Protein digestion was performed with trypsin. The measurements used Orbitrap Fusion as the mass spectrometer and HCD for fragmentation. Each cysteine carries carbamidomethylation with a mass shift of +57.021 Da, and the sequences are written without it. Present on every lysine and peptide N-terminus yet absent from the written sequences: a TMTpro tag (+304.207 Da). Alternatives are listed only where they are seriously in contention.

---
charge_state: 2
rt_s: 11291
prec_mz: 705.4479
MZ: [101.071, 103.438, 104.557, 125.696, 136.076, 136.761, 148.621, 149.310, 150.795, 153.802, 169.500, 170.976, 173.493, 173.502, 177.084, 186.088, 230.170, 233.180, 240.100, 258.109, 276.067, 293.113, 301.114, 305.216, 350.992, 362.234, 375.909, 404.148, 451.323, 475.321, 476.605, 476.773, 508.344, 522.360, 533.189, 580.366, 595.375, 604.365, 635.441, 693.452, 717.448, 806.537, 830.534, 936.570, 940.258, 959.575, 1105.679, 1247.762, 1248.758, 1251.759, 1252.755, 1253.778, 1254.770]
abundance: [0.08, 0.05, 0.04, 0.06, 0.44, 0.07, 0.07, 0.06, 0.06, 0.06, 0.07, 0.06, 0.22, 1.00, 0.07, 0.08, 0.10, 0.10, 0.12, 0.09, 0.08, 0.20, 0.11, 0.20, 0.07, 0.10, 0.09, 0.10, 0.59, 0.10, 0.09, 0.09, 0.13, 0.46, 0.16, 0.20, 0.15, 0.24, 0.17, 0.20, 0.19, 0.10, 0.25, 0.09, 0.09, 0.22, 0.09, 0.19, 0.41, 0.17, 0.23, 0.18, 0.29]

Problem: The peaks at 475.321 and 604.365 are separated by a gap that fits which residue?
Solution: Subtraction gives 129.044, which matches the residue mass of glutamate (E) (129.043).

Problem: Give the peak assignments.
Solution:
- 451.323: y1
- 580.366: y2
- 693.452: y3
- 806.537: y4
- 362.234: b1
- 475.321: b2
- 604.365: b3
- 717.448: b4
- 830.534: b5
- 959.575: b6
- 305.216: tag ion

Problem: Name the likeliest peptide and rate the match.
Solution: GLELLEK - 95%

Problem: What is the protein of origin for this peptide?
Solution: Immunoglobulin-binding protein 1 (Igbp1, Q61249), residues 46 to 52.

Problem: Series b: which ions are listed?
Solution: b1, b2, b3, b4, b5 and b6.

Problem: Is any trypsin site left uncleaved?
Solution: It has none.